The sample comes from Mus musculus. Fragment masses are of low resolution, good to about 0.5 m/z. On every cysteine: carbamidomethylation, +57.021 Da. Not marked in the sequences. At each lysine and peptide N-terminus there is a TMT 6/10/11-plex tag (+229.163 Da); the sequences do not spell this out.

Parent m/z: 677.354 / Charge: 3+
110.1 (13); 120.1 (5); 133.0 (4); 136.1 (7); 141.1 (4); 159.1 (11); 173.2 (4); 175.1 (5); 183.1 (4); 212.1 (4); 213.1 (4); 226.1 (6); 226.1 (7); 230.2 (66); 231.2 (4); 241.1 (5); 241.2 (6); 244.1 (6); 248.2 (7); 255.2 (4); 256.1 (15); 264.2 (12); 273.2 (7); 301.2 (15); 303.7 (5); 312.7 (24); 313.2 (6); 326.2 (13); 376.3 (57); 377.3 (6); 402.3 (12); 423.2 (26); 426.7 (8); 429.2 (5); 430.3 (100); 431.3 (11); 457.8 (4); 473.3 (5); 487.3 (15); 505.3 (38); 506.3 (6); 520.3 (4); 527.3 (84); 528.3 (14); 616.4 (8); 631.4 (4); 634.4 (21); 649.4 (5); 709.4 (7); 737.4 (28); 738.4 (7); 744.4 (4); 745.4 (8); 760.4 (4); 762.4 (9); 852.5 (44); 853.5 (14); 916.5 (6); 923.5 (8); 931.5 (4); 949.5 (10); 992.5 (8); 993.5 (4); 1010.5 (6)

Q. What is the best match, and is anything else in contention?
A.
1) TVPPLDPRAAS(ph)ALCPR	99%

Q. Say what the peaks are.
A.
| m/z | ion |
|---|---|
| 175.1 | y1 |
| 273.2 | y4++ |
| 616.4 | y5 |
| 430.3 | b2 |
| 527.3 | b3 |
| 312.7 | b4++ |
| 737.4 | b5 |
| 852.5 | b6 |
| 949.5 | b7 |
| 255.2 | y2-NH3 |
| 931.5 | b7-H2O |
| 402.3 | a2 |
| 709.4 | a5 |
| 264.2 | b3++ or y4-H2O++ |
| 431.3 | b2 isotope |
| 528.3 | b3 isotope |
| 738.4 | b5 isotope |
| 853.5 | b6 isotope |